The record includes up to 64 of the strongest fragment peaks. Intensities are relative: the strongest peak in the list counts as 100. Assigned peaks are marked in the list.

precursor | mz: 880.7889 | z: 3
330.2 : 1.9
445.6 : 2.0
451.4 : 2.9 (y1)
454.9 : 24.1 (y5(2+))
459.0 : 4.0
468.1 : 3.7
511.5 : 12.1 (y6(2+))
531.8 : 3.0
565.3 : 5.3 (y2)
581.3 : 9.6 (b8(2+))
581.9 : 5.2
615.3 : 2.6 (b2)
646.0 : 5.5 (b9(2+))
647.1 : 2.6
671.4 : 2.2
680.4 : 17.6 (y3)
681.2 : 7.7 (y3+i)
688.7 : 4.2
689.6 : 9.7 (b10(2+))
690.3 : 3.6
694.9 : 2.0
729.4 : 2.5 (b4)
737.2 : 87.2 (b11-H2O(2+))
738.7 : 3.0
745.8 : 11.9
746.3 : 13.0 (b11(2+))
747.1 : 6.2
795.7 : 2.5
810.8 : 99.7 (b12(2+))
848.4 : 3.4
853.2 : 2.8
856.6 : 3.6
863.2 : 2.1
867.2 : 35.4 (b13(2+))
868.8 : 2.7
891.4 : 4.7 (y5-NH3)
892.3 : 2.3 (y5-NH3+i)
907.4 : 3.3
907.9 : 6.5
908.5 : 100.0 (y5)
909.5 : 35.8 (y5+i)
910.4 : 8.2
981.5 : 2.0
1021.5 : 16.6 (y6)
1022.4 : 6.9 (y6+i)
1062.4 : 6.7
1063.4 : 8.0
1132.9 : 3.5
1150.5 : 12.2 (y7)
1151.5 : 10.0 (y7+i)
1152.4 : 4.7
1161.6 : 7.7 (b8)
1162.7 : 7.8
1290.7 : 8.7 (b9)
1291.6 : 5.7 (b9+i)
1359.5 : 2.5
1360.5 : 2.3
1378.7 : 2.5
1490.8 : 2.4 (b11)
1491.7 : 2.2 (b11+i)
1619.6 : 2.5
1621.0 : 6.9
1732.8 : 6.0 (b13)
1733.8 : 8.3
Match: [TMTpro]-YFGGFGEVESIELPMDNK[TMTpro] 99%
Modified residues: a TMTpro tag on the N-terminus and a TMTpro tag on K18
Precursor error: +0.4 ppm
Bonds covered: 11 of 17
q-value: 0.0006
From protein: Heterogeneous nuclear ribonucleoprotein D0 (Hnrnpd, Q60668)
Precursor neutral mass: 2639.345 Da
Cleavage: one end was not made by the enzyme
Residues the ladder does not order: Y1-F2, F5-V8, P14-M15

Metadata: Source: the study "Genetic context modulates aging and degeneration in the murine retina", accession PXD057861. Species of origin: Mus musculus. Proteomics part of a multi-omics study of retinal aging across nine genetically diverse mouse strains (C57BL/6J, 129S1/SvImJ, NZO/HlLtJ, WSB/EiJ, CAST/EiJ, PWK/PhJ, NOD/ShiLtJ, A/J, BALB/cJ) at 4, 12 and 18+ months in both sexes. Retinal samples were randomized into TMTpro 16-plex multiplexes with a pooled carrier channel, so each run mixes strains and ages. The proteins underwent trypsin digestion. Instrument: Orbitrap Eclipse; fragmentation: CID. Low-resolution MS/MS; allow 0.5 m/z on fragment masses.